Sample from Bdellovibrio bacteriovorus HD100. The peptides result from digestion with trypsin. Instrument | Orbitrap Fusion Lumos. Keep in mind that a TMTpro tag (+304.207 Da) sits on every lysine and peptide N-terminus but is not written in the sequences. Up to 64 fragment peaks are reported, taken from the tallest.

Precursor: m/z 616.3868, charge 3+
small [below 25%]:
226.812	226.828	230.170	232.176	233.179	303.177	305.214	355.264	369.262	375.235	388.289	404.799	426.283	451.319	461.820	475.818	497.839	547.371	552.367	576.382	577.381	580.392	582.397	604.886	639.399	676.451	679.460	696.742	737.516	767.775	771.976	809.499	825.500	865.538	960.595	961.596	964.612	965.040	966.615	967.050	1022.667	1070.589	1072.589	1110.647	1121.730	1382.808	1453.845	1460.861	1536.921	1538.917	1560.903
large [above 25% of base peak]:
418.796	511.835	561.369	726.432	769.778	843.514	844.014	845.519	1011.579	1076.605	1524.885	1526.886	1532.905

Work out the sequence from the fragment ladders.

Taking the precursor at m/z 616.3868 with its charge of 3+, we get a neutral mass of 1846.139 Da.

Series: y; read from: C-terminus; start: water plus a proton (19.018):
y1 451.319: +432.301 = K(+304.21)
y2 552.367: +101.048 = T
y3 639.399: +87.032 = S
y4 726.432: +87.033 = S
y5 825.500: +99.068 = V
y6 1011.579: +186.079 = W
y7 1110.647: +99.068 = V
Intact peptide (MH+) less the final y ion: 736.50 = K(+304.21) with the terminal +304.21

b ions, from the N-terminus, starting at a proton (1.007):
b1 737.516: +736.509 = K(+304.21) with the terminal +304.21
b3 1022.667: +285.151 = a gap consistent with E + R, or V + W
b4 1121.730: +99.063 = V

It matches KVWVSSTK, which is 1846.150 Da by calculation.

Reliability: 90%
Fragment annotation: {"cleaved tag": 305.21, "b1 2+": 369.26, "b2 2+": 418.80, "y1": 451.32, "b3 2+": 511.84, "y2": 552.37, "b4 2+": 561.37, "b5 2+": 604.89, "y3": 639.40, "y4": 726.43, "b1": 737.52, "y5": 825.50, "y6": 1011.58, "b3": 1022.67, "y7": 1110.65, "b4": 1121.73}